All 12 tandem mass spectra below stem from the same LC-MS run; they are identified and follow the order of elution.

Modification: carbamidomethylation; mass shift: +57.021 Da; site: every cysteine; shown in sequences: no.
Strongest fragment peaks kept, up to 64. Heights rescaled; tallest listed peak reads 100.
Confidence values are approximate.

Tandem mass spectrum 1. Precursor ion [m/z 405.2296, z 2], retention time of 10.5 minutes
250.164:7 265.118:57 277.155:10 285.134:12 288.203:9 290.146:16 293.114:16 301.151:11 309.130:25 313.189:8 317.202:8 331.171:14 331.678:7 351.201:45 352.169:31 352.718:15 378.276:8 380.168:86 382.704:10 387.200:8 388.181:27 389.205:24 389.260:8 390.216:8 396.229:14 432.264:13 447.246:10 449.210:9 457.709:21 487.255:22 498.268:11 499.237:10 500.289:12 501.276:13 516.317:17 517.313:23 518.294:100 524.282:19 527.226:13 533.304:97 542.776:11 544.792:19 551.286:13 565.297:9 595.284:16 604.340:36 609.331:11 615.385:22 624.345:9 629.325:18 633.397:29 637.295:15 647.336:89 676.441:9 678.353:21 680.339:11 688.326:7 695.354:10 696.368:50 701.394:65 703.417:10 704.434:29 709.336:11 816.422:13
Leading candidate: IYTGTVR (fairly high, 90%)
PTMs: none; Calculated mass: 808.4443 Da; From protein: Polyribonucleotide nucleotidyltransferase (pnp, Q1DAM1); Order not shown by the fragments: G4-R7
Annotated peaks:
250.164 7 unknown
265.118 57 unknown
277.155 10 b2
285.134 12 unknown
288.203 9 unknown
290.146 16 unknown
293.114 16 unknown
301.151 11 unknown
309.130 25 unknown
313.189 8 unknown
317.202 8 unknown
331.171 14 unknown
331.678 7 unknown
351.201 45 unknown
352.169 31 unknown
352.718 15 unknown
378.276 8 unknown
380.168 86 unknown
382.704 10 unknown
387.200 8 unknown
388.181 27 unknown
389.205 24 unknown
389.260 8 unknown
390.216 8 unknown
396.229 14 precursor-H2O++
432.264 13 y4
447.246 10 unknown
449.210 9 unknown
457.709 21 unknown
487.255 22 unknown
498.268 11 unknown
499.237 10 unknown
500.289 12 unknown
501.276 13 unknown
516.317 17 unknown
517.313 23 unknown
518.294 100 unknown
524.282 19 unknown
527.226 13 unknown
533.304 97 y5
542.776 11 unknown
544.792 19 unknown
551.286 13 unknown
565.297 9 unknown
595.284 16 unknown
604.340 36 unknown
609.331 11 unknown
615.385 22 unknown
624.345 9 unknown
629.325 18 unknown
633.397 29 unknown
637.295 15 unknown
647.336 89 unknown
676.441 9 unknown
678.353 21 y6-H2O
680.339 11 unknown
688.326 7 unknown
695.354 10 unknown
696.368 50 y6
701.394 65 unknown
703.417 10 unknown
704.434 29 unknown
709.336 11 unknown
816.422 13 unknown
Likely also present: HGGGAFSGKDPSKVDR [z=4] - y2 290.146, b4 309.130, b5 380.168, y4 517.313, y5 604.340, y6 701.394, y7 816.422

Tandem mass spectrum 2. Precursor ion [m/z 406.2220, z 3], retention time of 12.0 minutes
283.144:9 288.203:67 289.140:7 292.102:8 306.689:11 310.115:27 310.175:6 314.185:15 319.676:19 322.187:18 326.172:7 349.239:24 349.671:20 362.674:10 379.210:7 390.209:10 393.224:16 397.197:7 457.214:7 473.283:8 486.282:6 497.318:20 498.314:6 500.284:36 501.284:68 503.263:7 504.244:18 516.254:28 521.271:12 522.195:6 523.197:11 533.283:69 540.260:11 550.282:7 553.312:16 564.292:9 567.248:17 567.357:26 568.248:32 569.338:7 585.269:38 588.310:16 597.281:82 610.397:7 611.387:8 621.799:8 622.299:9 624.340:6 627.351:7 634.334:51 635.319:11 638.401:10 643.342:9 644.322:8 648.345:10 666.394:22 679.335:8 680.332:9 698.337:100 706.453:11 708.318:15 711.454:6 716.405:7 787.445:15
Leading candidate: MNAIAKDQIGR (fairly high, 90%)
PTMs: none; Calculated mass: 1215.6394 Da; From protein: Immunity MXAN-0049 protein domain-containing protein (HNV28_30920, A0A7Y4MUG1); Order not shown by the fragments: M1-N2, A3-I4, Q8-R11
Annotated peaks:
283.144 9 unknown
288.203 67 unknown
289.140 7 unknown
292.102 8 unknown
306.689 11 unknown
310.115 27 unknown
310.175 6 unknown
314.185 15 unknown
319.676 19 unknown
322.187 18 unknown
326.172 7 unknown
349.239 24 unknown
349.671 20 unknown
362.674 10 unknown
379.210 7 unknown
390.209 10 unknown
393.224 16 unknown
397.197 7 unknown
457.214 7 unknown
473.283 8 y4
486.282 6 y9++
497.318 20 unknown
498.314 6 unknown
500.284 36 unknown
501.284 68 unknown
503.263 7 unknown
504.244 18 unknown
516.254 28 unknown
521.271 12 unknown
522.195 6 unknown
523.197 11 unknown
533.283 69 unknown
540.260 11 unknown
550.282 7 unknown
553.312 16 unknown
564.292 9 unknown
567.248 17 unknown
567.357 26 unknown
568.248 32 unknown
569.338 7 unknown
585.269 38 unknown
588.310 16 y5
597.281 82 unknown
610.397 7 unknown
611.387 8 unknown
621.799 8 unknown
622.299 9 unknown
624.340 6 unknown
627.351 7 unknown
634.334 51 unknown
635.319 11 unknown
638.401 10 unknown
643.342 9 unknown
644.322 8 unknown
648.345 10 unknown
666.394 22 unknown
679.335 8 unknown
680.332 9 unknown
698.337 100 unknown
706.453 11 unknown
708.318 15 unknown
711.454 6 unknown
716.405 7 y6
787.445 15 y7

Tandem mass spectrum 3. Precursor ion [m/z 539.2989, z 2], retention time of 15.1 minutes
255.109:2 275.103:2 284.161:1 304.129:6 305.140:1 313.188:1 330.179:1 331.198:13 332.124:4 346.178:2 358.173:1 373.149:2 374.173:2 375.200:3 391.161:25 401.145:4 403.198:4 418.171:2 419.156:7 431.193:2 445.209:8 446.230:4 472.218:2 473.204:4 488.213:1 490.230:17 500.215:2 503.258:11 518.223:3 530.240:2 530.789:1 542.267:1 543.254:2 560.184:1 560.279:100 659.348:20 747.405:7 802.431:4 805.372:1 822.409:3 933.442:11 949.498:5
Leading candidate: KFGSVLDPSK (fairly high, 90%)
PTMs: none; Calculated mass: 1076.5866 Da; From protein: Polyhydroxyalkanoic acid system protein (BHS09_20360, A0AA46SHC4); Order not shown by the fragments: G3-L6, P8-K10
Annotated peaks:
255.109 2 unknown
275.103 2 unknown
284.161 1 unknown
304.129 6 unknown
305.140 1 unknown
313.188 1 y3-H2O
330.179 1 unknown
331.198 13 y3
332.124 4 unknown
346.178 2 unknown
358.173 1 unknown
373.149 2 unknown
374.173 2 unknown
375.200 3 unknown
391.161 25 unknown
401.145 4 unknown
403.198 4 b4-NH3
418.171 2 unknown
419.156 7 unknown
431.193 2 unknown
445.209 8 unknown
446.230 4 y4
472.218 2 unknown
473.204 4 unknown
488.213 1 unknown
490.230 17 unknown
500.215 2 unknown
503.258 11 unknown
518.223 3 unknown
530.240 2 unknown
530.789 1 precursor-NH3++
542.267 1 unknown
543.254 2 unknown
560.184 1 unknown
560.279 100 unknown
659.348 20 unknown
747.405 7 b7
802.431 4 y8
805.372 1 unknown
822.409 3 unknown
933.442 11 unknown
949.498 5 y9

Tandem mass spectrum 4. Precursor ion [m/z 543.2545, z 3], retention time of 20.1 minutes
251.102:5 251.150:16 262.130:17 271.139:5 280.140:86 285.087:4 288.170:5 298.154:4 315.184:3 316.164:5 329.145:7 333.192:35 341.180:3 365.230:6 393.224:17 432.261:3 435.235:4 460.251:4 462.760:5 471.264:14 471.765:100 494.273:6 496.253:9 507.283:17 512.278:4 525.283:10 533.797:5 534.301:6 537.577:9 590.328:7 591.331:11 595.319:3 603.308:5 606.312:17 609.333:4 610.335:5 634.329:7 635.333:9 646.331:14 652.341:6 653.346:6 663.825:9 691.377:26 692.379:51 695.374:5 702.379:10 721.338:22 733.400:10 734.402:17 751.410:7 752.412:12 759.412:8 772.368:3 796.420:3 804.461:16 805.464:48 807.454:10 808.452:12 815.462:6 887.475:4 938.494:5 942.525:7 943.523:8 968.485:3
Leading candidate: WDDSRPEFVSAYR (fairly high, 90%)
PTMs: none; Calculated mass: 1626.7427 Da; Order not shown by the fragments: S4-R5, P6-F8, S10-R13
Annotated peaks:
251.102 5 unknown
251.150 16 unknown
262.130 17 unknown
271.139 5 unknown
280.140 86 unknown
285.087 4 unknown
288.170 5 unknown
298.154 4 unknown
315.184 3 unknown
316.164 5 unknown
329.145 7 unknown
333.192 35 unknown
341.180 3 unknown
365.230 6 unknown
393.224 17 unknown
432.261 3 unknown
435.235 4 unknown
460.251 4 unknown
462.760 5 unknown
471.264 14 unknown
471.765 100 unknown
494.273 6 unknown
496.253 9 y4
507.283 17 unknown
512.278 4 unknown
525.283 10 unknown
533.797 5 unknown
534.301 6 unknown
537.577 9 precursor-NH3+++
590.328 7 unknown
591.331 11 unknown
595.319 3 y5
603.308 5 unknown
606.312 17 y10++
609.333 4 unknown
610.335 5 unknown
634.329 7 unknown
635.333 9 unknown
646.331 14 unknown
652.341 6 unknown
653.346 6 unknown
663.825 9 y11++
691.377 26 unknown
692.379 51 unknown
695.374 5 unknown
702.379 10 unknown
721.338 22 y12++
733.400 10 unknown
734.402 17 unknown
751.410 7 unknown
752.412 12 unknown
759.412 8 unknown
772.368 3 unknown
796.420 3 unknown
804.461 16 unknown
805.464 48 unknown
807.454 10 unknown
808.452 12 unknown
815.462 6 unknown
887.475 4 unknown
938.494 5 unknown
942.525 7 unknown
943.523 8 unknown
968.485 3 y8
Likely also present: AAGAIVEEIGR [z=2] - b4 271.139, y5 603.308, y6 702.379, y7 815.462, y9 943.523

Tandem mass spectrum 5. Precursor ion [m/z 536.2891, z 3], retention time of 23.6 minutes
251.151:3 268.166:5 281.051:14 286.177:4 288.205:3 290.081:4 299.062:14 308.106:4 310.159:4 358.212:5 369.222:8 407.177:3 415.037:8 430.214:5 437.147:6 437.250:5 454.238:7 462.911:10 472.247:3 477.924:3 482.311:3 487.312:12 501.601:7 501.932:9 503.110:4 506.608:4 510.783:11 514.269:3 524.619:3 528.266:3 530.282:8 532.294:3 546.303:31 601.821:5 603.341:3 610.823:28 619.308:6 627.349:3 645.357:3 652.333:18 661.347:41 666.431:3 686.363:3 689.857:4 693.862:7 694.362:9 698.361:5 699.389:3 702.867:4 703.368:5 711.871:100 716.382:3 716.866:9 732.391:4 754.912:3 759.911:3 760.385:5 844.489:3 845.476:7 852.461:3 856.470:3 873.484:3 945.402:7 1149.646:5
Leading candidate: ALTTEAFGLTDVGRR (high, 99%)
PTMs: none; Calculated mass: 1605.8475 Da; Order not shown by the fragments: A1-L2, G8-D11, V12-R15
Annotated peaks:
251.151 3 unknown
268.166 5 b3-H2O
281.051 14 unknown
286.177 4 b3
288.205 3 unknown
290.081 4 unknown
299.062 14 unknown
308.106 4 unknown
310.159 4 unknown
358.212 5 unknown
369.222 8 unknown
407.177 3 unknown
415.037 8 unknown
430.214 5 unknown
437.147 6 unknown
437.250 5 y8++
454.238 7 unknown
462.911 10 unknown
472.247 3 unknown
477.924 3 unknown
482.311 3 unknown
487.312 12 y4
501.601 7 unknown
501.932 9 unknown
503.110 4 unknown
506.608 4 unknown
510.783 11 y9++
514.269 3 unknown
524.619 3 unknown
528.266 3 unknown
530.282 8 precursor-H2O+++
532.294 3 unknown
546.303 31 y10++
601.821 5 y11-H2O++
603.341 3 unknown
610.823 28 y11++
619.308 6 unknown
627.349 3 unknown
645.357 3 unknown
652.333 18 unknown
661.347 41 y12++
666.431 3 unknown
686.363 3 y6-NH3
689.857 4 unknown
693.862 7 unknown
694.362 9 unknown
698.361 5 unknown
699.389 3 unknown
702.867 4 y13-H2O++
703.368 5 y13-H2O++ 13C
711.871 100 y13++
716.382 3 unknown
716.866 9 unknown
732.391 4 unknown
754.912 3 unknown
759.911 3 unknown
760.385 5 unknown
844.489 3 unknown
845.476 7 unknown
852.461 3 unknown
856.470 3 y8-NH3
873.484 3 y8
945.402 7 unknown
1149.646 5 unknown

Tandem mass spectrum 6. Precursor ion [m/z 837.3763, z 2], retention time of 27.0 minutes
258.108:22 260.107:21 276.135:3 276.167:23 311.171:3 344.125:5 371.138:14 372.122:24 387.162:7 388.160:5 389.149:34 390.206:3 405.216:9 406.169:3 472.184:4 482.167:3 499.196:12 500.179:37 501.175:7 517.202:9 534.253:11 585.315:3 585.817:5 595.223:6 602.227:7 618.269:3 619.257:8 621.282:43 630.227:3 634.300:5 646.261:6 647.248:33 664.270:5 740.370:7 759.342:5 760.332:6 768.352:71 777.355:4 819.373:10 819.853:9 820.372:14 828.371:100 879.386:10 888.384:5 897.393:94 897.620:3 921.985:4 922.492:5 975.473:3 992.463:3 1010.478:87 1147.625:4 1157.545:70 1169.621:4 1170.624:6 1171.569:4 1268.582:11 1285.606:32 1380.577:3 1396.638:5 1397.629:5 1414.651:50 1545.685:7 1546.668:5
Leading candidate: QMEQFLEFSEETR (high, 99%)
PTMs: none; Calculated mass: 1672.7403 Da; Order not shown by the fragments: T12-R13
Annotated peaks:
258.108 22 int EQ
260.107 21 b2
276.135 3 int QF
276.167 23 y2
311.171 3 unknown
344.125 5 unknown
371.138 14 b3-H2O
372.122 24 b3-NH3
387.162 7 unknown
388.160 5 unknown
389.149 34 b3
390.206 3 unknown
405.216 9 unknown
406.169 3 unknown
472.184 4 unknown
482.167 3 unknown
499.196 12 b4-H2O
500.179 37 b4-NH3
501.175 7 unknown
517.202 9 b4
534.253 11 y4
585.315 3 unknown
585.817 5 unknown
595.223 6 unknown
602.227 7 unknown
618.269 3 unknown
619.257 8 unknown
621.282 43 y5
630.227 3 unknown
634.300 5 y10-H2O++
646.261 6 b5-H2O
647.248 33 b5-NH3
664.270 5 b5
740.370 7 unknown
759.342 5 b6-H2O
760.332 6 b6-NH3
768.352 71 y6
777.355 4 b6
819.373 10 unknown
819.853 9 unknown
820.372 14 unknown
828.371 100 precursor-H2O++
879.386 10 y7-H2O
888.384 5 b7-H2O
897.393 94 y7
897.620 3 unknown
921.985 4 unknown
922.492 5 unknown
975.473 3 unknown
992.463 3 y8-H2O
1010.478 87 y8
1147.625 4 unknown
1157.545 70 y9
1169.621 4 unknown
1170.624 6 unknown
1171.569 4 unknown
1268.582 11 y10-NH3
1285.606 32 y10
1380.577 3 b11-H2O
1396.638 5 y11-H2O
1397.629 5 y11-NH3
1414.651 50 y11
1545.685 7 y12
1546.668 5 unknown

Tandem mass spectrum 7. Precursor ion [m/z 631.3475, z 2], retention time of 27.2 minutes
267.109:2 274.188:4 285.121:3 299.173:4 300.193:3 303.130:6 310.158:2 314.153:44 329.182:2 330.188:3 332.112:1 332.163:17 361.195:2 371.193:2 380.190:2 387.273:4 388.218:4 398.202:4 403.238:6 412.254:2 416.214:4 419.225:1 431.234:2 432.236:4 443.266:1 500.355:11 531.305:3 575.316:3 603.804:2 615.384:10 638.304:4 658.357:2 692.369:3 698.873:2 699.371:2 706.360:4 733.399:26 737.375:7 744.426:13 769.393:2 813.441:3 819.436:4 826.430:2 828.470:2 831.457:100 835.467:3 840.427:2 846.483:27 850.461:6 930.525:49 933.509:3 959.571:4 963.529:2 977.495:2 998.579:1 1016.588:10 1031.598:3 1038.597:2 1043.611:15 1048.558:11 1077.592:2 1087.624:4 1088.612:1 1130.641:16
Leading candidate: MSLVSEDILVR (high, 99%)
PTMs: none; Calculated mass: 1260.6748 Da; Order not shown by the fragments: V10-R11
Annotated peaks:
267.109 2 unknown
274.188 4 y2
285.121 3 unknown
299.173 4 unknown
300.193 3 int SLV
303.130 6 unknown
310.158 2 unknown
314.153 44 b3-H2O
329.182 2 unknown
330.188 3 unknown
332.112 1 int SED
332.163 17 b3
361.195 2 unknown
371.193 2 unknown
380.190 2 unknown
387.273 4 y3
388.218 4 unknown
398.202 4 unknown
403.238 6 a4
412.254 2 unknown
416.214 4 unknown
419.225 1 unknown
431.234 2 b4
432.236 4 unknown
443.266 1 unknown
500.355 11 y4
531.305 3 unknown
575.316 3 unknown
603.804 2 unknown
615.384 10 y5
638.304 4 unknown
658.357 2 unknown
692.369 3 unknown
698.873 2 unknown
699.371 2 unknown
706.360 4 unknown
733.399 26 unknown
737.375 7 unknown
744.426 13 y6
769.393 2 unknown
813.441 3 y7-H2O
819.436 4 unknown
826.430 2 unknown
828.470 2 unknown
831.457 100 y7
835.467 3 unknown
840.427 2 unknown
846.483 27 unknown
850.461 6 unknown
930.525 49 y8
933.509 3 unknown
959.571 4 unknown
963.529 2 unknown
977.495 2 unknown
998.579 1 unknown
1016.588 10 unknown
1031.598 3 unknown
1038.597 2 unknown
1043.611 15 y9
1048.558 11 unknown
1077.592 2 unknown
1087.624 4 unknown
1088.612 1 unknown
1130.641 16 y10

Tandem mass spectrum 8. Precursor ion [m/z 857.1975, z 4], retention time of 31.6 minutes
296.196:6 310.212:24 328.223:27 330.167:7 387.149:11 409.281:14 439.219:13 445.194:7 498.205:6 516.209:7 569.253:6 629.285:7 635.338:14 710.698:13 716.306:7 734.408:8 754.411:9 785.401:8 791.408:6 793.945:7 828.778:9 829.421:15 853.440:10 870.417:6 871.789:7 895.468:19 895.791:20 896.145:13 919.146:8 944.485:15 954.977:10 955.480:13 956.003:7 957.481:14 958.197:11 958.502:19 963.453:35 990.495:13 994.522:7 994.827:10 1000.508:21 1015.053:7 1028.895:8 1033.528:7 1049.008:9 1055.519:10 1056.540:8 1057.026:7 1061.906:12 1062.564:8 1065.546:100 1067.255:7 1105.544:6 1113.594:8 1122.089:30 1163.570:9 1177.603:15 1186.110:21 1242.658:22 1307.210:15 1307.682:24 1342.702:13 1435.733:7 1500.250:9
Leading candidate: IITVEDAAELQLPQDHWVQLESRPPNLEGK (fairly high, 90%)
PTMs: none; Calculated mass: 3424.7627 Da; Order not shown by the fragments: I1-T3, P13-D15, H16-R23, P24-K30
Annotated peaks:
296.196 6 unknown
310.212 24 b3-H2O
328.223 27 b3
330.167 7 int TVE
387.149 11 unknown
409.281 14 b4-H2O
439.219 13 unknown
445.194 7 int TVED
498.205 6 unknown
516.209 7 unknown
569.253 6 unknown
629.285 7 unknown
635.338 14 unknown
710.698 13 y18+++
716.306 7 unknown
734.408 8 unknown
754.411 9 y7
785.401 8 unknown
791.408 6 unknown
793.945 7 unknown
828.778 9 y21+++
829.421 15 unknown
853.440 10 unknown
870.417 6 unknown
871.789 7 y22+++
895.468 19 y15++
895.791 20 unknown
896.145 13 unknown
919.146 8 y24+++
944.485 15 y16-NH3++
954.977 10 unknown
955.480 13 unknown
956.003 7 unknown
957.481 14 y25+++
958.197 11 unknown
958.502 19 unknown
963.453 35 unknown
990.495 13 unknown
994.522 7 unknown
994.827 10 unknown
1000.508 21 y26+++
1015.053 7 unknown
1028.895 8 unknown
1033.528 7 y27+++
1049.008 9 unknown
1055.519 10 unknown
1056.540 8 y18-H2O++
1057.026 7 y18-NH3++
1061.906 12 unknown
1062.564 8 unknown
1065.546 100 y18++
1067.255 7 unknown
1105.544 6 unknown
1113.594 8 unknown
1122.089 30 y19++
1163.570 9 unknown
1177.603 15 y20-NH3++
1186.110 21 y20++
1242.658 22 y21++
1307.210 15 unknown
1307.682 24 unknown
1342.702 13 y23++
1435.733 7 y25++
1500.250 9 y26++

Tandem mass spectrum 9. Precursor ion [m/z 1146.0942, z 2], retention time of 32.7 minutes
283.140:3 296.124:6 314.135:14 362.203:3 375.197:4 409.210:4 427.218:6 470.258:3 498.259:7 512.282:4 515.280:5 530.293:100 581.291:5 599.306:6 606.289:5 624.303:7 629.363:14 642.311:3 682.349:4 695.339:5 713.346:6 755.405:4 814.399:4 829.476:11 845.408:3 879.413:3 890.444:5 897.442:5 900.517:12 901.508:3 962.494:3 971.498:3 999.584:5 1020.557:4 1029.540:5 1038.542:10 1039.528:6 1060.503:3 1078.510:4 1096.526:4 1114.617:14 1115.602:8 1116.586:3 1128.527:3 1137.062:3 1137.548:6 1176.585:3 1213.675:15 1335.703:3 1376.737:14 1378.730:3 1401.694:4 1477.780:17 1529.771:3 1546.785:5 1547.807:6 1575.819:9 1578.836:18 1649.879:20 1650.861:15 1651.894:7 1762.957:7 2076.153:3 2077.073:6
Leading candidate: SQPDTLATTYVDVASLVPANTK (high, 99%)
PTMs: none; Calculated mass: 2290.1693 Da; From protein: Alpha-2-macroglobulin (HNV28_20825, A0A7Y4ILF1); Order not shown by the fragments: S1-Q2, P3-T5, S15-L16, P18-A19, N20-K22
Annotated peaks:
283.140 3 int PAN
296.124 6 b3-NH3
314.135 14 int PDT
362.203 3 y3
375.197 4 unknown
409.210 4 unknown
427.218 6 int PDTL
470.258 3 unknown
498.259 7 int PDTLA
512.282 4 y5-H2O
515.280 5 unknown
530.293 100 y5
581.291 5 unknown
599.306 6 int PDTLAT
606.289 5 unknown
624.303 7 b6-H2O
629.363 14 y6
642.311 3 b6
682.349 4 unknown
695.339 5 b7-H2O
713.346 6 b7
755.405 4 unknown
814.399 4 b8
829.476 11 y8
845.408 3 unknown
879.413 3 unknown
890.444 5 unknown
897.442 5 b9-H2O
900.517 12 y9
901.508 3 unknown
962.494 3 unknown
971.498 3 unknown
999.584 5 y10
1020.557 4 unknown
1029.540 5 y20-H2O++
1038.542 10 y20++
1039.528 6 unknown
1060.503 3 b10-H2O
1078.510 4 b10
1096.526 4 unknown
1114.617 14 y11
1115.602 8 unknown
1116.586 3 unknown
1128.527 3 unknown
1137.062 3 unknown
1137.548 6 unknown
1176.585 3 unknown
1213.675 15 y12
1335.703 3 unknown
1376.737 14 y13
1378.730 3 unknown
1401.694 4 unknown
1477.780 17 y14
1529.771 3 unknown
1546.785 5 unknown
1547.807 6 unknown
1575.819 9 unknown
1578.836 18 y15
1649.879 20 y16
1650.861 15 unknown
1651.894 7 unknown
1762.957 7 y17
2076.153 3 unknown
2077.073 6 unknown

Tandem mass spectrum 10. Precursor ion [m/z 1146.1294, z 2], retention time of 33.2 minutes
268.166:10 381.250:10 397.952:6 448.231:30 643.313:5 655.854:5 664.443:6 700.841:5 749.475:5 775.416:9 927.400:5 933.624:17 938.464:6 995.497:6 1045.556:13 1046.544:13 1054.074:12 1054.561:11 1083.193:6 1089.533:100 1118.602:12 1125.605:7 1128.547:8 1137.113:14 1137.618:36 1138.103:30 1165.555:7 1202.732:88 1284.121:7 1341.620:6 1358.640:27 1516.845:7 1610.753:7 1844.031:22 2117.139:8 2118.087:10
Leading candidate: AIPGIIVLRPGDANEVVESWR (fairly high, 90%)
PTMs: none; Calculated mass: 2290.2434 Da; From protein: Transketolase (BHS09_36875, A0AAE6KX26); Order not shown by the fragments: A1-I2, P3-V7, L8-R9, P10-D12, A13-E15, V16-E18, S19-W20
Annotated peaks:
268.166 10 int IPG
381.250 10 int IPGI
397.952 6 unknown
448.231 30 y3
643.313 5 unknown
655.854 5 unknown
664.443 6 b7
700.841 5 unknown
749.475 5 unknown
775.416 9 y6
927.400 5 unknown
933.624 17 b9
938.464 6 unknown
995.497 6 unknown
1045.556 13 y19-NH3++
1046.544 13 unknown
1054.074 12 y19++
1054.561 11 unknown
1083.193 6 unknown
1089.533 100 y9
1118.602 12 unknown
1125.605 7 unknown
1128.547 8 unknown
1137.113 14 precursor-H2O++
1137.618 36 precursor-NH3++
1138.103 30 unknown
1165.555 7 unknown
1202.732 88 b12
1284.121 7 unknown
1341.620 6 y12-NH3
1358.640 27 y12
1516.845 7 b15
1610.753 7 unknown
1844.031 22 b18
2117.139 8 b20
2118.087 10 unknown

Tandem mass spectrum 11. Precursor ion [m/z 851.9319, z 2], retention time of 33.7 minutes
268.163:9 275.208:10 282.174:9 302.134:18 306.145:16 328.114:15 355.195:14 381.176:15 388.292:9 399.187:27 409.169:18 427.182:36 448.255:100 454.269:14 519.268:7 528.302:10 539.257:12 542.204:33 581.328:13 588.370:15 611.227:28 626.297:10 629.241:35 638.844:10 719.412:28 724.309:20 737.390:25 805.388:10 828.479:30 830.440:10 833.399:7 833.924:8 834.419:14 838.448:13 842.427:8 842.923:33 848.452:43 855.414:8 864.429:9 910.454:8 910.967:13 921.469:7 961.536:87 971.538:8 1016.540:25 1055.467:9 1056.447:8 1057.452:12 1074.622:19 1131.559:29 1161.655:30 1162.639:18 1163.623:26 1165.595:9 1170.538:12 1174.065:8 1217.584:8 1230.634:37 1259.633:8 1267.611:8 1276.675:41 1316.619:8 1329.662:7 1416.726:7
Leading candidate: [Gln->pyro-Glu]-QESVDSILEMAELKK (high, 99%)
PTMs: cyclisation to pyroglutamate on the N-terminus; Calculated mass: 1701.8495 Da; From protein: Ribosomal protein uS12 methylthiotransferase RimO (rimO, Q1DC90); Order not shown by the fragments: Q1-S3, A11-E12
Annotated peaks:
268.163 9 unknown
275.208 10 y2
282.174 9 unknown
302.134 18 int SVD
306.145 16 unknown
328.114 15 b3
355.195 14 unknown
381.176 15 unknown
388.292 9 y3
399.187 27 a4
409.169 18 b4-H2O
427.182 36 b4
448.255 100 unknown
454.269 14 unknown
519.268 7 unknown
528.302 10 unknown
539.257 12 unknown
542.204 33 b5
581.328 13 y10++
588.370 15 y5
611.227 28 b6-H2O
626.297 10 unknown
629.241 35 b6
638.844 10 y11++
719.412 28 y6
724.309 20 b7-H2O
737.390 25 unknown
805.388 10 unknown
828.479 30 unknown
830.440 10 y7-H2O
833.399 7 unknown
833.924 8 unknown
834.419 14 unknown
838.448 13 unknown
842.427 8 unknown
842.923 33 precursor-H2O++
848.452 43 y7
855.414 8 b8
864.429 9 unknown
910.454 8 unknown
910.967 13 unknown
921.469 7 unknown
961.536 87 y8
971.538 8 unknown
1016.540 25 unknown
1055.467 9 unknown
1056.447 8 unknown
1057.452 12 unknown
1074.622 19 y9
1131.559 29 unknown
1161.655 30 y10
1162.639 18 unknown
1163.623 26 unknown
1165.595 9 unknown
1170.538 12 unknown
1174.065 8 unknown
1217.584 8 unknown
1230.634 37 unknown
1259.633 8 unknown
1267.611 8 unknown
1276.675 41 y11
1316.619 8 unknown
1329.662 7 unknown
1416.726 7 unknown
Likely also present: ATISVVDGMPIVWASR [z=2] - y4 519.268, y9 1016.540, y10 1131.559, y11 1230.634, y13 1416.726

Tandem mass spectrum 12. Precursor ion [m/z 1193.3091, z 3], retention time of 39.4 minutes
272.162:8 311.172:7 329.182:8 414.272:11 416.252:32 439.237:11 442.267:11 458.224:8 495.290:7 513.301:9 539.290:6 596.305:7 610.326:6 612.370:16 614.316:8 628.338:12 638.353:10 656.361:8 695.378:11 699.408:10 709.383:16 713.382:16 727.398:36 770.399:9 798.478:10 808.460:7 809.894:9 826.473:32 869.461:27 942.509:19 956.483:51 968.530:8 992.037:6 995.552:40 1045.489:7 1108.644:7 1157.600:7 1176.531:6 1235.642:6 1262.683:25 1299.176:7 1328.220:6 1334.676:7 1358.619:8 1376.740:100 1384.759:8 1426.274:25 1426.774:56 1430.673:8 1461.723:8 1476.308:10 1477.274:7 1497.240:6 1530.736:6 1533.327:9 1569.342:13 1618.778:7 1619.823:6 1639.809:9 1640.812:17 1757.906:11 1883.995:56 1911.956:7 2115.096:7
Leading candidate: GITGLADVVPMPISIMVPGGAQHEVIPANTPVPATK (fairly high, 90%)
PTMs: none; Calculated mass: 3576.9048 Da; From protein: Molecular chaperone DnaK (BHS09_25840, A0AAE6G374); Order not shown by the fragments: G1-T3, P12-I13, S14-M16, P18-V25, P27-T30, P31-V32, P33-K36
Annotated peaks:
272.162 8 b3
311.172 7 b4-H2O
329.182 8 b4
414.272 11 a5
416.252 32 y4
439.237 11 int PMPI
442.267 11 b5
458.224 8 unknown
495.290 7 b6-H2O
513.301 9 b6
539.290 6 unknown
596.305 7 unknown
610.326 6 b7-H2O
612.370 16 y6
614.316 8 unknown
628.338 12 b7
638.353 10 unknown
656.361 8 unknown
695.378 11 unknown
699.408 10 a8
709.383 16 b8-H2O
713.382 16 unknown
727.398 36 b8
770.399 9 unknown
798.478 10 a9
808.460 7 b9-H2O
809.894 9 unknown
826.473 32 b9
869.461 27 unknown
942.509 19 y19++
956.483 51 unknown
968.530 8 unknown
992.037 6 y20++
995.552 40 y10
1045.489 7 unknown
1108.644 7 y11
1157.600 7 y23++
1176.531 6 unknown
1235.642 6 b25++
1262.683 25 y25++
1299.176 7 unknown
1328.220 6 y26++
1334.676 7 unknown
1358.619 8 unknown
1376.740 100 y27++
1384.759 8 unknown
1426.274 25 y28++
1426.774 56 y28++ 13C
1430.673 8 unknown
1461.723 8 unknown
1476.308 10 unknown
1477.274 7 unknown
1497.240 6 unknown
1530.736 6 unknown
1533.327 9 y30++
1569.342 13 unknown
1618.778 7 unknown
1619.823 6 unknown
1639.809 9 unknown
1640.812 17 unknown
1757.906 11 unknown
1883.995 56 y19
1911.956 7 unknown
2115.096 7 unknown

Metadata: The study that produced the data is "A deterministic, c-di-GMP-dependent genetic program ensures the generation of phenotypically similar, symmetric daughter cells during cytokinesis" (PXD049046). The sample originates from Myxococcus xanthus. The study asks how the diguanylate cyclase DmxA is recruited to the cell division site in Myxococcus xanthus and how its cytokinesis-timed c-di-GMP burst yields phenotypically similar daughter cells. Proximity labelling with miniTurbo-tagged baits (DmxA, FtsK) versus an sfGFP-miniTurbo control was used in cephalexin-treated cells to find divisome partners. The sample: material: cells; treatment: biotin 100 µM and cephalexin 35 µg/ml; time: 4 h; medium: 1% CTT liquid medium; extract: streptavidin enrichment of biotinylated proteins, on-bead tryptic digest. Enzymatic digestion was performed using trypsin. Mass spectrometer Orbitrap Exploris 480, fragmentation HCD.